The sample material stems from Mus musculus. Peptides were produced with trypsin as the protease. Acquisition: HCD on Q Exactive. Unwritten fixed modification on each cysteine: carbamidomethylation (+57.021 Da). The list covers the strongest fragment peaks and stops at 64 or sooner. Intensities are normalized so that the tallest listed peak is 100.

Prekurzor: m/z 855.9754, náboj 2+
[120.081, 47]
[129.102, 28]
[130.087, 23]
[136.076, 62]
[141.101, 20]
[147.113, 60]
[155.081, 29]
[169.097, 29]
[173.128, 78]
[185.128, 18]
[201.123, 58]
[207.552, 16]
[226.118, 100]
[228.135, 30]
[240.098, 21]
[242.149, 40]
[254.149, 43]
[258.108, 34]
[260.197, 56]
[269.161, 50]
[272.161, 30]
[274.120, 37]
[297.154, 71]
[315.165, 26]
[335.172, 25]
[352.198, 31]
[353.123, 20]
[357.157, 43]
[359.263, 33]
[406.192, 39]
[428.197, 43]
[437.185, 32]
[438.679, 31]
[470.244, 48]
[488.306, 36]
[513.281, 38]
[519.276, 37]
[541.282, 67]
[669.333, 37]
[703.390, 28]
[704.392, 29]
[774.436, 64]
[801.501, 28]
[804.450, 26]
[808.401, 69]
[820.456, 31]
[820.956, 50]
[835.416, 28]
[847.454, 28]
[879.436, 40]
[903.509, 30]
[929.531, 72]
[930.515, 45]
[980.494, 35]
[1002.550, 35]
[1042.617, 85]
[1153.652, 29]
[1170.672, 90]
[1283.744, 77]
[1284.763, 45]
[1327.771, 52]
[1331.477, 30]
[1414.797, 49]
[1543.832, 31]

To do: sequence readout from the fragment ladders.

The precursor ion at m/z 855.9754 carries charge 2+, so its neutral mass is 1709.936 Da.

We read the y series from the C-terminus, starting from water plus a proton (19.018):
y1 147.113: +128.095 = K
y2 260.197: +113.084 = L/I
y3 359.263: +99.066 = V
y4 488.306: +129.043 = E
y ion 929.531: +441.225 = an unresolved gap
y ion 1042.617: +113.086 = L/I
y ion 1170.672: +128.055 = Q
y ion 1283.744: +113.072 = L/I
y ion 1414.797: +131.053 = M
Step from the final y ion to the whole peptide (MH+): 296.15 = an unresolved gap

Take a proton (1.007) as the start and read the b series from the N-terminus:
b2 169.097: +168.090 = a gap (could be A + P, in either order)
b3 226.118: +57.021 = G
b4 297.154: +71.036 = A
b5 428.197: +131.043 = M
b6 541.282: +113.085 = L/I
b7 669.333: +128.051 = Q

From these steps alone: [168.090 Da]GAMLQL[441.225 Da]EVLK. Mass does not tell L from I, so L stands for either.

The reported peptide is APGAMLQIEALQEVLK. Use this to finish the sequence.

168.090 = AP (calculated 168.090)
441.225 = EALQ (calculated 441.222)
Calculated mass 1709.939 Da; observed 1709.936 Da.

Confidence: 0.99
Assigned peaks:
129.102: y1-H2O+
130.087: y1-NH3+
141.101: a2+
147.113: y1+
169.097: b2+
226.118: b3+
260.197: y2+
269.161: a4+
297.154: b4+
357.157: internal PGAM
359.263: y3+
428.197: b5+
470.244: internal PGAML
488.306: y4+
513.281: a6+
541.282: b6+
669.333: b7+
820.456: y15++
820.956: y15++ 13C
847.454: precursor-NH3++
929.531: y8+
1042.617: y9+
1153.652: y10-NH3+
1170.672: y10+
1283.744: y11+
1414.797: y12+